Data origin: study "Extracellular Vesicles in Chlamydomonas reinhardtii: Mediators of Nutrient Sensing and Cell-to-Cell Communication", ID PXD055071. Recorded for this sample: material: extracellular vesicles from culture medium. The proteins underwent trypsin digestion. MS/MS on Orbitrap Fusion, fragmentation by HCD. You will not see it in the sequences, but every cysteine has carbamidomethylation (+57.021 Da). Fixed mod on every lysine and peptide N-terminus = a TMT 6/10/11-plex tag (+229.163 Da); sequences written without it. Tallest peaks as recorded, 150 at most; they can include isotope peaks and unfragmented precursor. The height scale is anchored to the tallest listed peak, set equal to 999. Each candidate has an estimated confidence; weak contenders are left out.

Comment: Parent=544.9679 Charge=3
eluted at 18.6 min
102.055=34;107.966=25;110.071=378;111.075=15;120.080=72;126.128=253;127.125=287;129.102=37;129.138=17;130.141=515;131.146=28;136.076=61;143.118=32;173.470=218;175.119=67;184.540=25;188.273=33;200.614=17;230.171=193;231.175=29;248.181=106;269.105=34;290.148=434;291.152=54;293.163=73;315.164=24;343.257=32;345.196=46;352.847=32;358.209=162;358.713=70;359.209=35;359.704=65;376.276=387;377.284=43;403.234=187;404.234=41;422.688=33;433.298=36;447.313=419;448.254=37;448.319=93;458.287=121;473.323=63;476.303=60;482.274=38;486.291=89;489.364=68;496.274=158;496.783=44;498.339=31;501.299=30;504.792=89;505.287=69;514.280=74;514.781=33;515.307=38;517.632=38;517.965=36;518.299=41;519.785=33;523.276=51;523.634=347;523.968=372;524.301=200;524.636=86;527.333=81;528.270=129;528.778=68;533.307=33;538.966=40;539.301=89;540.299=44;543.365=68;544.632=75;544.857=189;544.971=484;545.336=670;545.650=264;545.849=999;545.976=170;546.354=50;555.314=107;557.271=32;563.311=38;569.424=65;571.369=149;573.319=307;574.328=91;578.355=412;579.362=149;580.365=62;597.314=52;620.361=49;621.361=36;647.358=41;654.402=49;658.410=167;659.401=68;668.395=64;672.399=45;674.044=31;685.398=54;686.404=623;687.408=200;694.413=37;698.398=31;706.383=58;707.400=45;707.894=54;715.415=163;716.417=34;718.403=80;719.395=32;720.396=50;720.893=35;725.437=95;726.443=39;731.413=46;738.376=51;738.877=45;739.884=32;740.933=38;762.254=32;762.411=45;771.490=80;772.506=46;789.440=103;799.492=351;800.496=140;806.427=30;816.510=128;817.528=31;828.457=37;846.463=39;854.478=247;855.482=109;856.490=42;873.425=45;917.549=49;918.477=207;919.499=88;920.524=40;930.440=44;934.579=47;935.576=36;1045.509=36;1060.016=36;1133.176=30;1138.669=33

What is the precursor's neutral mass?
1631.882 Da, which is the difference m/z − 1.00728 multiplied by 3.

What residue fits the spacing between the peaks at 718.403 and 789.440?
The observed gap, 71.037, agrees with the residue mass of alanine (A), 71.037.

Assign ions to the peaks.
y_1 +K (376.276), y_2 +A (447.313), y_3 +M (578.355), y_4 +H (715.415), y_4^2+ (358.209), b_1 +D (345.196), b_2 +I (458.287), b_3 +I (571.369), b_4 +M(+15.99) (718.403), b_5 +A (789.440), b_6 +E (918.477), b_7^2+ +H (528.270), y_4-NH3 (698.398), y_7-NH3 (1045.509), b_4-CH4SO (654.402), b_5-CH4SO (725.437), b_6-CH4SO (854.478), a_3 (543.365), p-CH4SO^3+ (523.634), p-H2O^3+ (538.966), p-NH3^3+ (539.301), p^3+ (544.971), imm(E) (102.055), imm(H) (110.071), whole tag (230.171), reporter ion (126.128), reporter ion (127.125), reporter ion (129.138), reporter ion (130.141), reporter ion (131.146), imm(H) M+1 (111.075), whole tag M+1 (231.175), y_4^2+ M+1 (358.713), y_2 M+1 (448.319), p-CH4SO^3+ M+1 (523.968), p-CH4SO^3+ M+2 (524.301), p-CH4SO^3+ M+3 (524.636), y_3 M+1 (579.362), y_3 M+2 (580.365), y_4 M+1 (716.417), b_5-CH4SO M+1 (726.443), b_6-CH4SO M+1 (855.482), b_6-CH4SO M+2 (856.490)

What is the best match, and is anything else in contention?
DIIM(+15.99)AEHMAK 0.99

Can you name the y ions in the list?
y1, y2, y3 and y4.

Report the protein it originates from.
Adenosylhomocysteinase (CHLRE_03g204250v5, A8IXE0), residues 328 to 337.